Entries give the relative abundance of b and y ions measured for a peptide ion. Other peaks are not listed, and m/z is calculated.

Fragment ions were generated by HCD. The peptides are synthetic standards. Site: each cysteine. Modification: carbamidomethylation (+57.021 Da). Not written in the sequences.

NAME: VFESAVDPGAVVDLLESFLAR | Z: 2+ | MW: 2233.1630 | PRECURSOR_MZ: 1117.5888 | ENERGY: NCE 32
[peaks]
175.119 <9> y1
246.156 <6> y2
247.144 <38> b2
359.240 <5> y3
376.187 <19> b3
463.219 <8> b4
534.256 <26> b5
593.341 <18> y5
633.324 <6> b6
722.383 <10> y6
743.917 <7> y14++
748.351 <5> b7
801.430 <1> y15++
835.467 <9> y7
902.425 <1> b9
948.551 <21> y8
973.463 <2> b10
1063.578 <12> y9
1072.531 <1> b11
1162.647 <17> y10
1261.715 <15> y11
1332.752 <6> y12
1389.774 <9> y13
1399.710 <1> b14
1486.826 <100> y14
1601.853 <27> y15
1700.922 <8> y16
1771.959 <2> y17
1858.991 <2> y18
1988.033 <1> y19
1989.021 <1> b19

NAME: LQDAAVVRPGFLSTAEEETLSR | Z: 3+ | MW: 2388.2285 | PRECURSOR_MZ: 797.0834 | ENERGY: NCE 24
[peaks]
175.119 <1> y1
242.150 <31> b2
262.151 <2> y2
357.177 <13> b3
375.235 <1> y3
427.248 <1> b8++
428.214 <6> b4
432.209 <1> y7++
467.727 <1> y8++
476.283 <2> y4
499.251 <3> b5
518.251 <1> y9++
561.767 <1> y10++
577.819 <2> b11++
598.320 <3> b6
605.325 <3> y5
618.309 <1> y11++
634.362 <2> b12++
677.878 <1> b13++
697.388 <1> b7
728.401 <1> b14++
734.368 <5> y6
763.920 <1> b15++
768.881 <3> y14++
828.441 <1> b16++
846.931 <9> y15++
853.489 <3> b8
863.411 <7> y7
892.963 <1> b17++
896.465 <25> y16++
934.448 <5> y8
946.000 <24> y17++
981.518 <29> y18++
1008.008 <1> b19++
1017.037 <21> y19++
1035.495 <3> y9
1074.550 <100> y20++
1122.527 <4> y10
1138.579 <3> y21++
1154.632 <1> b11
1235.611 <1> y11
1267.716 <1> b12
1354.748 <1> b13
1526.833 <1> b15
1536.754 <1> y14

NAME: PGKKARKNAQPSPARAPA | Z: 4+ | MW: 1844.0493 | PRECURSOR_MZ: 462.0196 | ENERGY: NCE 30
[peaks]
155.081 <1> b2
187.108 <2> y2
258.145 <1> y3
283.176 <2> b3
291.672 <19> y6++
317.866 <1> b9+++
319.708 <1> b6++
335.188 <1> y7++
360.553 <7> b10+++
383.714 <6> y8++
392.904 <19> b11+++
411.271 <1> b4
414.246 <2> y4
421.914 <40> b12+++
440.777 <1> b8++
454.265 <1> b13+++
476.296 <2> b9++
482.309 <1> b5
485.283 <9> y5
529.978 <1> b15+++
540.325 <32> b10++
553.657 <2> b16+++
564.332 <1> y16+++
582.336 <100> y6
583.339 <31> y17+++
632.368 <4> b12++
638.410 <1> b6
669.368 <5> y7
766.421 <8> y8

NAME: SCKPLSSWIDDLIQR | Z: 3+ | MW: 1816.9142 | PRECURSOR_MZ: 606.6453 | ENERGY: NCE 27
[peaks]
175.119 <6> y1
248.070 <8> b2
265.176 <1> y4++
303.178 <10> y2
376.165 <3> b3
380.203 <1> y6++
380.687 <2> b7++
416.262 <19> y3
436.745 <6> y7++
473.726 <11> b8++
529.346 <13> y4
529.785 <3> y8++
530.268 <2> b9++
573.301 <1> y9++
586.302 <3> b5
587.782 <2> b10++
644.373 <24> y5
645.295 <4> b11++
673.334 <6> b6
701.837 <2> b12++
721.886 <2> y12++
759.400 <100> y6
785.933 <7> y13++
872.484 <30> y7
946.445 <31> b8
1058.563 <3> y8
1059.529 <2> b9
1145.595 <1> y9
1289.583 <2> b11
1402.667 <1> b12

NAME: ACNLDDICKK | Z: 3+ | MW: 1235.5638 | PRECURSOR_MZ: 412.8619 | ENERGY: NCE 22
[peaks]
147.113 <27> y1
232.075 <20> b2
274.665 <6> y4++
332.178 <14> y5++
389.692 <4> y6++
435.238 <8> y3
446.234 <7> y7++
459.202 <4> b4
503.255 <100> y8++
548.323 <5> y4
583.271 <64> y9++
663.349 <8> y5
778.376 <12> y6

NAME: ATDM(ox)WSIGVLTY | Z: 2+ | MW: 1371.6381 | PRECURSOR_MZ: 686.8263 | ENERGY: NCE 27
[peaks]
182.081 <57> y1
283.129 <100> y2
288.119 <5> b3
396.213 <12> y3
435.154 <7> b4
552.303 <5> y5
621.234 <13> b5
708.266 <8> b6
821.350 <9> b7
878.371 <24> b8
977.440 <39> b9
1090.524 <13> b10
1191.571 <6> b11

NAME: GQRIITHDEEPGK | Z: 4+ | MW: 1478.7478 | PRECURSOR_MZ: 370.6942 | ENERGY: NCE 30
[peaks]
147.113 <40> y1
151.097 <18> y3++
186.087 <6> b2
204.134 <59> y2
301.187 <100> y3
342.188 <44> b3
403.735 <4> b7++
406.183 <22> y7++
432.230 <13> y11+++
455.272 <23> b4
456.707 <19> y8++
461.249 <48> b8++
525.770 <22> b9++
559.272 <4> y5
568.357 <5> b5
669.404 <5> b6
674.299 <20> y6

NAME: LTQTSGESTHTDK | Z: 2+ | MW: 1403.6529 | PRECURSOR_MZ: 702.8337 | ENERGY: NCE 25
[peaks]
215.139 <12> b2
343.198 <12> b3
595.768 <82> y11++
646.292 <73> y12++
688.326 <24> y6
874.390 <47> y8
961.422 <57> y9
1062.470 <100> y10
1190.528 <22> y11

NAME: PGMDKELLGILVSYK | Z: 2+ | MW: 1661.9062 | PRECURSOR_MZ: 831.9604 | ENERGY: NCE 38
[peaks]
147.113 <62> y1
155.081 <72> b2
286.122 <23> b3
310.176 <50> y2
397.208 <100> y3
401.149 <71> b4
471.242 <9> b9++
496.277 <33> y4
527.784 <9> b10++
529.244 <30> b5
609.361 <30> y5
658.286 <18> b6
722.445 <8> y6
771.371 <23> b7
779.466 <35> y7
884.455 <21> b8
892.550 <21> y8
941.476 <33> b9
1005.634 <13> y9
1054.560 <36> b10
1134.677 <12> y10
1167.644 <15> b11
1262.772 <7> y11
1266.713 <5> b12

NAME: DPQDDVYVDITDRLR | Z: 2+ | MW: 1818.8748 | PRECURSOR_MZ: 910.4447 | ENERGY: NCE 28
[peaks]
175.119 <1> y1
444.304 <5> y3
456.173 <1> b4
571.199 <1> b5
625.349 <9> y10++
660.379 <1> y5
670.268 <2> b6
682.862 <9> y11++
740.376 <1> y12++
773.463 <5> y6
804.405 <3> y13++
833.331 <1> b7
852.931 <100> y14++
932.400 <2> b8
1047.427 <2> b9
1150.621 <1> y9
1249.690 <1> y10
1261.558 <1> b11